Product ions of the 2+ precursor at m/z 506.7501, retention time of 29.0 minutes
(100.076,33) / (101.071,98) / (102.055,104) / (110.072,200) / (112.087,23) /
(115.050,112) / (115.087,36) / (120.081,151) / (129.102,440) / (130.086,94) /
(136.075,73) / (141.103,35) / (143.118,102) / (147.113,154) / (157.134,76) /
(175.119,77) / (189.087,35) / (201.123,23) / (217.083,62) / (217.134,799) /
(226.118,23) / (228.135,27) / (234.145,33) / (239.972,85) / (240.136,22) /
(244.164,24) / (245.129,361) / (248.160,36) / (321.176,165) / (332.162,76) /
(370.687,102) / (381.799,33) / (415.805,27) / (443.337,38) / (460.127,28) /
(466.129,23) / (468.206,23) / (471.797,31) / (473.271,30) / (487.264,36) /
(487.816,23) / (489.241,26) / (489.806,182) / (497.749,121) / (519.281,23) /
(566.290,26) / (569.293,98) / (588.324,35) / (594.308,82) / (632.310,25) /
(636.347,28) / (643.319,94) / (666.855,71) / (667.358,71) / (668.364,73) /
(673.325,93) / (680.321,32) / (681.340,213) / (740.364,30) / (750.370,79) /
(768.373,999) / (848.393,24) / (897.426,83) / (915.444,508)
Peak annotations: 768.373 y8, 217.134 a2, 915.444 y9, 129.102 y1-H2O, 245.129 b2, 681.340 y7, 321.176 y3, 147.113 y1, 120.081 immonium F, 497.749 parent-H2O++, 130.086 y1-NH3, 897.426 y9-H2O, 594.308 y6, 750.370 y8-H2O, 332.162 b3, 234.145 y2
Candidate sequences: {"PFSSSSVSSK": "99%"}
Formula: C43H69N11O17; Precursor mass error: -1.6 ppm; Matched intensity: 62%; Bond coverage: 7 of 9; Protein: Epidermal growth factor receptor substrate 15-like 1 (EPS15L1, Q9UBC2); Residues: 710-719; Protein's organism: Homo sapiens; Measured neutral mass: 1011.486 Da

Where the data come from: Taxon: Homo sapiens. The sample: extract: K-GG peptide immunoprecipitation; treatment: none. Fragmentation = HCD.